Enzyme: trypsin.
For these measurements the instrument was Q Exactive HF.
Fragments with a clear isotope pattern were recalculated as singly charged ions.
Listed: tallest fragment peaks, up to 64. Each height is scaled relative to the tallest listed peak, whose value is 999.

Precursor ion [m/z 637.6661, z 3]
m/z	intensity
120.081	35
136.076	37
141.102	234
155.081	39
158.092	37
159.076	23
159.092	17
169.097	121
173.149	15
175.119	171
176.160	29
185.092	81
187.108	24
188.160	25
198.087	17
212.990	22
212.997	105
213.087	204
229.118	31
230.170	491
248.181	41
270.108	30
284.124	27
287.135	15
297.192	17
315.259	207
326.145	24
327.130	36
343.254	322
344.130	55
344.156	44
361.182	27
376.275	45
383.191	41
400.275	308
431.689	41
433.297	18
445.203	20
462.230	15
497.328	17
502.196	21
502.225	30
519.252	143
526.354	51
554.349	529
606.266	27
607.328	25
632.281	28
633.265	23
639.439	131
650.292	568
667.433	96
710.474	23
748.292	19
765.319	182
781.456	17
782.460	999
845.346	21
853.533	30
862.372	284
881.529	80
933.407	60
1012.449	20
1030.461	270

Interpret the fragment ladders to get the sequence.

Precursor neutral mass is 1909.976 Da (m/z 637.6661, charge state 3+).

y ladder from the C-terminus, baseline water + proton = 19.018:
y1 175.119: +156.101 = R
y? 361.182: +186.063 = perhaps W, or A + D, or E + G (order unknown)
y? 462.230: +101.048 = T
y? 519.252: +57.022 = G
y? 650.292: +131.040 = M
y? 765.319: +115.027 = D
y? 862.372: +97.053 = P
y? 933.407: +71.035 = A
y? 1030.461: +97.054 = P
Step from the final y ion to the whole peptide (MH+): 880.52 = a gap (residues unknown)

The b series goes from the N-terminus, and its starting value is a proton (1.007):
b1 343.254: +342.247 = L/I with the terminal +229.16
b2 400.275: +57.021 = G
b3 497.328: +97.053 = P
b4 554.349: +57.021 = G
b5 667.433: +113.084 = L/I
b6 782.460: +115.027 = D
b7 881.529: +99.069 = V

Together the steps give [+229.1629]-LGPGLDVPAPDMGT{186.063}R, with each open stretch written as its mass. Read L as L or I.

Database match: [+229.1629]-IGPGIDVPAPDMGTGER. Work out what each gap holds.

GE accounts for the 186.063 gap (calc. 186.064).
Peptide mass: 1909.977 Da (calculated).

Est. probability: 0.99
Ions assigned: 141.102 -> internal PA-CO, 155.081 -> internal GP, 158.092 -> y1-NH3, 159.076 -> internal GT, 169.097 -> internal PA, 175.119 -> y1, 185.092 -> internal PD-CO, 213.087 -> internal PD, 229.118 -> internal ID, 230.170 -> intact tag, 284.124 -> internal APD, 287.135 -> y2-NH3, 315.259 -> a1, 343.254 -> b1, 344.130 -> internal PDM, 344.156 -> y3-NH3, 361.182 -> y3, 383.191 -> internal PGID, 400.275 -> b2, 431.689 -> y8++, 445.203 -> y4-NH3, 462.230 -> y4, 497.328 -> b3, 502.196 -> internal PDMGT, 502.225 -> y5-NH3, 519.252 -> y5, 526.354 -> a4, 554.349 -> b4, 632.281 -> y6-H2O, 633.265 -> y6-NH3, 639.439 -> a5, 650.292 -> y6, 667.433 -> b5, 748.292 -> y7-NH3, 765.319 -> y7, 782.460 -> b6, 845.346 -> y8-NH3, 853.533 -> a7, 862.372 -> y8, 881.529 -> b7, 933.407 -> y9, 1012.449 -> y10-H2O, 1030.461 -> y10